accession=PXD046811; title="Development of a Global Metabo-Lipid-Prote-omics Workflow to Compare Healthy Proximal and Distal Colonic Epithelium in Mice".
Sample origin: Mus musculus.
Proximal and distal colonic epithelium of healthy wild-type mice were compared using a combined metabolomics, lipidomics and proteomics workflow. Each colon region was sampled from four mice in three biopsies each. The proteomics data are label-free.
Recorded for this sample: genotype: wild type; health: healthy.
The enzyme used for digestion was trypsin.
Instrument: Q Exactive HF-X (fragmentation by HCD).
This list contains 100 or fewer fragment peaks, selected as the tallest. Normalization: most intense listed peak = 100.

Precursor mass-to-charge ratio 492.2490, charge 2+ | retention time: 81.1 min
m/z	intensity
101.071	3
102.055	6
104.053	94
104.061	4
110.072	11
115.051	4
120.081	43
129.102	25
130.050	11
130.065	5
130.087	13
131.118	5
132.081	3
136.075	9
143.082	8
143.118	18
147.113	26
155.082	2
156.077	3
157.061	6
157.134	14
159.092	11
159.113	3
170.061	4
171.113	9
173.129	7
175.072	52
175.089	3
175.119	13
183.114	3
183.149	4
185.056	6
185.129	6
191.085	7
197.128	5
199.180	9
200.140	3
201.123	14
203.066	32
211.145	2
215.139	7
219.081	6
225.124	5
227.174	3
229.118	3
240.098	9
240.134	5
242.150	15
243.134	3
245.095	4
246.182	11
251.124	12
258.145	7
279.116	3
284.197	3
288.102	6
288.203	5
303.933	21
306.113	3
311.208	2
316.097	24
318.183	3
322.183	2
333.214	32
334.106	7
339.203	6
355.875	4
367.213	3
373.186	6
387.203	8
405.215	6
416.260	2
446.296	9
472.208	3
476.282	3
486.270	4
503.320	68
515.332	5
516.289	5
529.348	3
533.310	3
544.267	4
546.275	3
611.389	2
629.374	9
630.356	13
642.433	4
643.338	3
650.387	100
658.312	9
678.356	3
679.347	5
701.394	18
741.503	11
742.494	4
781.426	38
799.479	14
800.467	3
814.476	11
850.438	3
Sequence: DSMFGISVK (99%)
PTMs: none
Monoisotopic mass: 982.4794 Da
Precursor mass error: +4.1 ppm
Share of listed intensity explained: 59%
Cleavages seen: 7 of 8
Neutral mass: 982.483 Da
Order not shown by the fragments: D1-S2
Fragment matches: {"Imm-M": 104.053, "Imm-F": 120.081, "y1-H2O": 129.102, "y1-NH3": 130.087, "y1": 147.113, "IS-CO internal": 173.129, "a2": 175.072, "IS-H2O internal": 183.114, "b2-H2O": 185.056, "SM-CO internal": 191.085, "IS internal": 201.123, "b2": 203.066, "y4-NH3++": 215.139, "SM internal": 219.081, "GIS-H2O internal": 240.134, "y2": 246.182, "GIS internal": 258.145, "MF internal": 279.116, "a3": 306.113, "b3-H2O": 316.097, "FGI internal": 318.183, "y3": 333.214, "b3": 334.106, "FGIS internal": 405.215, "y4": 446.296, "y5": 503.320, "y6": 650.387, "y7": 781.426, "y8-H2O": 850.438}
Likely co-fragmented peptide: GLLADNLIR (2+, m/z 492.80): b2 171.113, y1 175.119, b3 284.197, y2 288.203, y4 515.332, y5 630.356, y6 701.394, y7 814.476